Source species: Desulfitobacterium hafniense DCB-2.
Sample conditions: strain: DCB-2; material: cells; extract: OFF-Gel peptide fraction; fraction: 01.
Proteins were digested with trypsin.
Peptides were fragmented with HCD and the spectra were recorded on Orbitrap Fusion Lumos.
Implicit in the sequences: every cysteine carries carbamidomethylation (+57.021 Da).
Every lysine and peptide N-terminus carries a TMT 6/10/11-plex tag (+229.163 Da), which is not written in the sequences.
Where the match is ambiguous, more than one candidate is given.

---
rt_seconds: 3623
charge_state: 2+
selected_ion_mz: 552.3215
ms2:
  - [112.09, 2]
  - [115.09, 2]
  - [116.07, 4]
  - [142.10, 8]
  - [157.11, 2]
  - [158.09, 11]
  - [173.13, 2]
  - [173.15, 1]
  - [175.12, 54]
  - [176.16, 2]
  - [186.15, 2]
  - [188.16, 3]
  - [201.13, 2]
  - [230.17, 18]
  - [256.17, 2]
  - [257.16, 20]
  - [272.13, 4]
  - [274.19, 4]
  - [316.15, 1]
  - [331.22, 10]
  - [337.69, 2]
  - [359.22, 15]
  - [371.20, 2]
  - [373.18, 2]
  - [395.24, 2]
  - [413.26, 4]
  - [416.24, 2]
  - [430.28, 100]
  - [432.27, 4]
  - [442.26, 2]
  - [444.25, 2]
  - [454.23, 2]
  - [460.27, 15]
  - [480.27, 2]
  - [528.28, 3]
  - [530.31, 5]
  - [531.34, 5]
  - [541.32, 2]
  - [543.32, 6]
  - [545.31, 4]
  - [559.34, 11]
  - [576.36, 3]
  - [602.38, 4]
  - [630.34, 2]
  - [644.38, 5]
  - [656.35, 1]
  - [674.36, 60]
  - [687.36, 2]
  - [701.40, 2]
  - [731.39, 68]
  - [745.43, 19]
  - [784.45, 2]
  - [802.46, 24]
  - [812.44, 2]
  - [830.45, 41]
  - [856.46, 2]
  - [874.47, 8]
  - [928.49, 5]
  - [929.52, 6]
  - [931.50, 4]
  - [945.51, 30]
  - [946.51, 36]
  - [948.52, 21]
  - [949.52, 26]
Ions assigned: 112.09 is imm. R-NH3; 157.11 is y_1-H2O; 158.09 is y_1-NH3; 173.13 is int TV-CO; 175.12 is y_1; 201.13 is int TV; 230.17 is cleaved tag; 256.17 is int GVV; 257.16 is y_2-NH3; 272.13 is int VDG; 274.19 is y_2; 316.15 is int TVD; 331.22 is a_1; 359.22 is b_1; 371.20 is int VDGV; 373.18 is int TVDG; 413.26 is y_4-NH3; 430.28 is y_4; 432.27 is a_2; 442.26 is b_2-H2O; 460.27 is b_2; 528.28 is y_5-NH3; 531.34 is a_3; 541.32 is b_3-H2O; 543.32 is precursor-H2O++; 545.31 is y_5; 559.34 is b_3; 644.38 is y_6; 656.35 is b_4-H2O; 674.36 is b_4; 731.39 is b_5; 745.43 is y_7; 802.46 is a_6; 812.44 is b_6-H2O; 830.45 is b_6; 929.52 is b_7
First choice: ETVDGVVR
Confidence: 99%
Modifications: only the fixed ones
Elemental formula: C44[13C]4H83N12[15N]O16
Calculated mass: 1102.6185 Da
Precursor mass error: +9.0 ppm
From protein: Ribosomal RNA small subunit methyltransferase H (rsmH, B8FT64)
Protein's organism: Desulfitobacterium hafniense
Precursor neutral mass: 1102.628 Da
Residues whose order the peaks leave open: none